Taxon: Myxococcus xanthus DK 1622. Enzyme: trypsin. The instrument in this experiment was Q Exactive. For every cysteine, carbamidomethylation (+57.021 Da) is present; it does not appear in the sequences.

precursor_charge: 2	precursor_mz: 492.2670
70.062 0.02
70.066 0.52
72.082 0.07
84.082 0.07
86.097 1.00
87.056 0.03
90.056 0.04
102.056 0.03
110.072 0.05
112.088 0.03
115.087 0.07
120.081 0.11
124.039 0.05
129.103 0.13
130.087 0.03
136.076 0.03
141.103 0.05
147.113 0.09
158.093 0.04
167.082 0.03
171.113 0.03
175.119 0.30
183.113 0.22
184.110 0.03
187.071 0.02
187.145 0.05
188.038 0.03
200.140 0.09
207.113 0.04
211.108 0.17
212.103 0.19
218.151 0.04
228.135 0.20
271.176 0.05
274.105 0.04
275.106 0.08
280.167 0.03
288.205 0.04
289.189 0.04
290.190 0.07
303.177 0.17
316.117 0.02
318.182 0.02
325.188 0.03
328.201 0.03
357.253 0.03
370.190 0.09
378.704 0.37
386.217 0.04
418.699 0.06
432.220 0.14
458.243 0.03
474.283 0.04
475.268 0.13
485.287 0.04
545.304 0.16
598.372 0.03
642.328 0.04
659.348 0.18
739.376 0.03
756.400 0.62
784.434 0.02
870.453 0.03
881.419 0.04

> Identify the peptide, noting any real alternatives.
LNPNLEGAR (0.99)

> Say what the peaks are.
imm P at 70.066 | imm L/I at 86.097 | imm N at 87.056 | imm E at 102.056 | imm R-NH3 at 112.088 | y1-NH3+ at 158.093 | y1+ at 175.119 | int(NP-CO) at 184.110 | int(EG) at 187.071 | a2+ at 200.140 | b2-NH3+ at 211.108 | int(NP) at 212.103 | b2+ at 228.135 | y3+ at 303.177 | b3+ at 325.188 | y7-NH3++ at 370.190 | y7++ at 378.704 | y4+ at 432.220 | y5+ at 545.304 | y6+ at 659.348 | y7-NH3+ at 739.376 | y7+ at 756.400

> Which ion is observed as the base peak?
The ion imm L/I accounts for m/z 86.097: the immonium ion of leucine or isoleucine.